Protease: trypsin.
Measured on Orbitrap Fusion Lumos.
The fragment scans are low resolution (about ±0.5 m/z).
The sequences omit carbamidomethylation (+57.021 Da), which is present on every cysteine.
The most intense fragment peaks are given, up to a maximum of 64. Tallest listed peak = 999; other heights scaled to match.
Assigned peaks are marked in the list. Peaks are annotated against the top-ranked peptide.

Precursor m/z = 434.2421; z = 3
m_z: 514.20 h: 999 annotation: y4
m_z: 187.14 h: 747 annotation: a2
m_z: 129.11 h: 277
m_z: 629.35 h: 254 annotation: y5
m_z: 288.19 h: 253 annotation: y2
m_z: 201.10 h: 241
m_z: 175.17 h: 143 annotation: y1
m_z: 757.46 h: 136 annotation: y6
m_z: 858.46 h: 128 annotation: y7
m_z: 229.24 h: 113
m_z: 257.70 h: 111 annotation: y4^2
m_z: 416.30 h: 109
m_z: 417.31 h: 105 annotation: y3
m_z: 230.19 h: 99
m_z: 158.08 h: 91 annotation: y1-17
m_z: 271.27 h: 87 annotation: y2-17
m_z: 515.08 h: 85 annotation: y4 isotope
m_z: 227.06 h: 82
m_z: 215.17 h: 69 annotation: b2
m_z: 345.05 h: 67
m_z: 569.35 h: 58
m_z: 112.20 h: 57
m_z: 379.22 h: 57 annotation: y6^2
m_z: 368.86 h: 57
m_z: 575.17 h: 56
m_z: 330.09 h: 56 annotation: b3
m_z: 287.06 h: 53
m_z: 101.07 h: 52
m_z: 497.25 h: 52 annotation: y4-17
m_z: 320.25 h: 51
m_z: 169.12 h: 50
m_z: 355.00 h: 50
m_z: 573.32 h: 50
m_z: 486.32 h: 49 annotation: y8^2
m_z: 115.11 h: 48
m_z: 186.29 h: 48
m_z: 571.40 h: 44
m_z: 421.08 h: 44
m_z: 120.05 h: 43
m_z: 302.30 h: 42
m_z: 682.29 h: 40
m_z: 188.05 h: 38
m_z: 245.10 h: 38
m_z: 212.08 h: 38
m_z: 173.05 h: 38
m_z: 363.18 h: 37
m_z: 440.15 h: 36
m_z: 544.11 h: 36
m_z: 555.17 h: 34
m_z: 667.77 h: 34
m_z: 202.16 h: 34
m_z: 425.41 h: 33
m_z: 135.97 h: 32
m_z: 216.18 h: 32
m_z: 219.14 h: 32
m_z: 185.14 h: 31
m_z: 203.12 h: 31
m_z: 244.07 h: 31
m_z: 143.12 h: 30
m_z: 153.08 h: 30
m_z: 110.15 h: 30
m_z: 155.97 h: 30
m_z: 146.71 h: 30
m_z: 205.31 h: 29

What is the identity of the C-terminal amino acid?
It is arginine (R).

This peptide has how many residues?
It contains 11 residues.

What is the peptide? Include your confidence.
TLDLTKDPELR
Est. probability: 99%

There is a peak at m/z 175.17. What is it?
The ion y1 accounts for m/z 175.17: the last residue (R), charge 1+.